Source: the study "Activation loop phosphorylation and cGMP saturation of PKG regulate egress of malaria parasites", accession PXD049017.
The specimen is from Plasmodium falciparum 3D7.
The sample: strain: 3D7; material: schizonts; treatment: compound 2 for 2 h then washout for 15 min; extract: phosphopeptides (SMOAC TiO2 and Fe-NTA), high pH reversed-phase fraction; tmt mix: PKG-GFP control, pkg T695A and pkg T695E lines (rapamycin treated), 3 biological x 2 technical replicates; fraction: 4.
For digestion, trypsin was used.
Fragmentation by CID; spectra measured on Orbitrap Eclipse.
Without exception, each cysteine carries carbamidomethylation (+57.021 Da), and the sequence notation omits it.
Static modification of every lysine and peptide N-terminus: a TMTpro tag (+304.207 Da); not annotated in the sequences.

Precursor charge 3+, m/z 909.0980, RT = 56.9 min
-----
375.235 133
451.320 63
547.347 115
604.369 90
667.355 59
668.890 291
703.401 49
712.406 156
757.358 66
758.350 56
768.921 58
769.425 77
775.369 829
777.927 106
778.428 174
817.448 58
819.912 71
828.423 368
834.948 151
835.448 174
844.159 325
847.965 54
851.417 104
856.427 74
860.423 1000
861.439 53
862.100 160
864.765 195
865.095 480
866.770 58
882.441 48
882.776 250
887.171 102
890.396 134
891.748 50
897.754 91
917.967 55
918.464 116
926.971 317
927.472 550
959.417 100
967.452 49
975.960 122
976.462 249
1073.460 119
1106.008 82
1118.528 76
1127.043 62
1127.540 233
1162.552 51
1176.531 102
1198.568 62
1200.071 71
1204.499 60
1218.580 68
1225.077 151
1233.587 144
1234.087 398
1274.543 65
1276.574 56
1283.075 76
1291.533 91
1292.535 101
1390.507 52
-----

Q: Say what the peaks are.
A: 375.235 = y3 | 775.369 = y7 | 890.396 = y8 | 547.347 = b4^2 | 604.369 = b5^2 | 668.890 = b6^2 | 712.406 = b7^2 | 777.927 = b8^2 | 834.948 = b9^2 | 975.960 = b11^2 | 757.358 = y7-H2O | 758.350 = y7-NH3 | 959.417 = y9-H3PO4 | 1073.460 = y10-H3PO4 | 1204.499 = y11-H3PO4 | 1291.533 = y12-H3PO4 | 703.401 = b7-H2O^2 | 768.921 = b8-H2O^2 | 926.971 = b11-H3PO4^2 | 967.452 = b11-NH3^2 | 1127.043 = b15-H3PO4^2 | 769.425 = b8-H2O^2 iso1 | 778.428 = b8^2 iso1 | 835.448 = b9^2 iso1 | 927.472 = b11-H3PO4^2 iso1 | 976.462 = b11^2 iso1 | 1292.535 = y12-H3PO4 iso1

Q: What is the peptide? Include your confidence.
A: LKNENESMNS(+79.97)DGNNDVTR (99%)

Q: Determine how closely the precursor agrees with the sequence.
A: m/z calculated: 909.0963. Resulting error: +1.8 ppm.

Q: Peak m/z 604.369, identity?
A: The ion b5^2 gives the peak at m/z 604.369; it corresponds to the first 5 residues (LKNEN), charge 2+.

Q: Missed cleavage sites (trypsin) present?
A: Missed sites: 1, after K2.